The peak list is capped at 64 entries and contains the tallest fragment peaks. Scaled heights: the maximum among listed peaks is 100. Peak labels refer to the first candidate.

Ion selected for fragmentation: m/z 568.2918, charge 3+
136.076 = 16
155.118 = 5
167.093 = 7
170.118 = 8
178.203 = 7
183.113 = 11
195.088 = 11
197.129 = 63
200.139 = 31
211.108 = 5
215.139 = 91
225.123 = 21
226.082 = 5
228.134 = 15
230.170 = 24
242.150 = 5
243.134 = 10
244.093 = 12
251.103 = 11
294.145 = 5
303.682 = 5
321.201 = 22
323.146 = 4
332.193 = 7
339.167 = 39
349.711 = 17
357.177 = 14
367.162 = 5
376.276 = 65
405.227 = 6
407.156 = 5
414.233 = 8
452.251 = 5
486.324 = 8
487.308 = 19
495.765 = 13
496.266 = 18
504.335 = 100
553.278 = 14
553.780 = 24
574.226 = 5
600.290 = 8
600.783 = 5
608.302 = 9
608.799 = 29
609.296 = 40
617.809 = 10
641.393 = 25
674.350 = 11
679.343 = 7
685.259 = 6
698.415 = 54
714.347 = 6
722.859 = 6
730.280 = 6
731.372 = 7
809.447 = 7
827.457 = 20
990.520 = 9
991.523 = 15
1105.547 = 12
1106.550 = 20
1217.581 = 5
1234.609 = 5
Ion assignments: 376.276 [y1], 504.335 [y2], 641.393 [y3], 321.201 [y3(2+)], 698.415 [y4], 349.711 [y4(2+)], 827.457 [y5], 414.233 [y5(2+)], 990.520 [y6], 495.765 [y6(2+)], 1105.547 [y7], 553.278 [y7(2+)], 243.134 [b2], 357.177 [b3], 486.324 [y2-18], 487.308 [y2-17], 809.447 [y5-18], 405.227 [y5-18(2+)], 608.302 [y8-18(2+)], 608.799 [y8-17(2+)], 225.123 [b2-18], 339.167 [b3-18], 452.251 [b4-18], 215.139 [a2], 167.093 [int(GH-28)], 195.088 [int(GH)], 200.139 [int(IN-28)], 228.134 [int(IN)], 242.150 [int(LQ)], 244.093 [int(QD)], 323.146 [int(GHQ)], 407.156 [int(QDY)], 136.076 [immonium Y], 230.170 [tag ion], 609.296 [y8-17(2+) 13C]
Putative peptide: EINLQDYEGHQK(tmt)
How sure: confident, 99%
Formula: C71[13C]4H116N19[15N]O25
Bonds covered: 9 of 11
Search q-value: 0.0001
Precursor neutral mass: 1701.854 Da
Stretches of unproven order: E1-I2, L4-Q5

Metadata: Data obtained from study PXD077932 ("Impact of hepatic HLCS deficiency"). Organism(s): Mus musculus. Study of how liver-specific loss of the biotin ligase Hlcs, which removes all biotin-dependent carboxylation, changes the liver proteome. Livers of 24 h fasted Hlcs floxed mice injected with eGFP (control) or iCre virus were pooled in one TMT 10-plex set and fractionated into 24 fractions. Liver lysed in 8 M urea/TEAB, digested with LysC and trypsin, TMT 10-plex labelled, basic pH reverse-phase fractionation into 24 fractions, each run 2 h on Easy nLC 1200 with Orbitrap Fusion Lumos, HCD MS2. Sample conditions: run type: fraction series; material: liver; genotype: Hlcs floxed; time: 24 h fasted; tmt mix: eGFP-injected control and iCre-injected Hlcs liver knockout; fraction: 8. For digestion, trypsin was used. MS2 spectra: HCD, acquired on Orbitrap Fusion Lumos.